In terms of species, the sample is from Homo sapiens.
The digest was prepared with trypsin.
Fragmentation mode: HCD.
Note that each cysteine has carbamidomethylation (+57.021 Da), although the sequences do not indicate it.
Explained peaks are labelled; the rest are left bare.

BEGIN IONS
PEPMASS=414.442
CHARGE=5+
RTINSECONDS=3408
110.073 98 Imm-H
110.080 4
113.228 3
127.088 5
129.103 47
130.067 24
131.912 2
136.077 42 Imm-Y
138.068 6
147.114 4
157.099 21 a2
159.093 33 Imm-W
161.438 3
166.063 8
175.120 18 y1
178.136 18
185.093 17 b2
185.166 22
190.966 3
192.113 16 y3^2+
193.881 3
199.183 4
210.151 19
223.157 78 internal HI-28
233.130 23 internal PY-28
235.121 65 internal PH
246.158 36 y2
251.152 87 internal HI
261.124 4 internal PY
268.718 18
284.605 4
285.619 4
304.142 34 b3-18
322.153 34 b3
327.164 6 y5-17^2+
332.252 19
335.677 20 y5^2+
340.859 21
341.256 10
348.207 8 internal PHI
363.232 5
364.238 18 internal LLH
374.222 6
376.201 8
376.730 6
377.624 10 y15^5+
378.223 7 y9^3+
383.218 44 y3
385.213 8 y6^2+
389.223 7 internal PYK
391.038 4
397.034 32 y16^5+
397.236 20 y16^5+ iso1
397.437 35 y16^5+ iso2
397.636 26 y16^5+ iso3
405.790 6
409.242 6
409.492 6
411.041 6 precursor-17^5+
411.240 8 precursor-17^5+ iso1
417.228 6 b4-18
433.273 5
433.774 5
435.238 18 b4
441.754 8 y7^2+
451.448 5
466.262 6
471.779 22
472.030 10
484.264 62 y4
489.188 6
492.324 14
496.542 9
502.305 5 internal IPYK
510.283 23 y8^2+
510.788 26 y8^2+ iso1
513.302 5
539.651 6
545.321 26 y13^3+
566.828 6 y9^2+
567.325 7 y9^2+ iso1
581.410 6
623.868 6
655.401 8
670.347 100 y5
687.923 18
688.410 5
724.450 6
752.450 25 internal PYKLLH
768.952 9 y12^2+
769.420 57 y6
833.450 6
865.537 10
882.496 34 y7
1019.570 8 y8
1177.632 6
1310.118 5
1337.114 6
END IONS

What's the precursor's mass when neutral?
2067.174 Da, i.e. (m/z − 1.00728) × 5.

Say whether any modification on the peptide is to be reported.
No, nothing to report.

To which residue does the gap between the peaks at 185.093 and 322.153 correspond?
gap=137.060; residue=histidine (H); residue mass=137.059

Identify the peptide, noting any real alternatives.
SPHIPYKLLHLVWTHAR
Confidence: 99%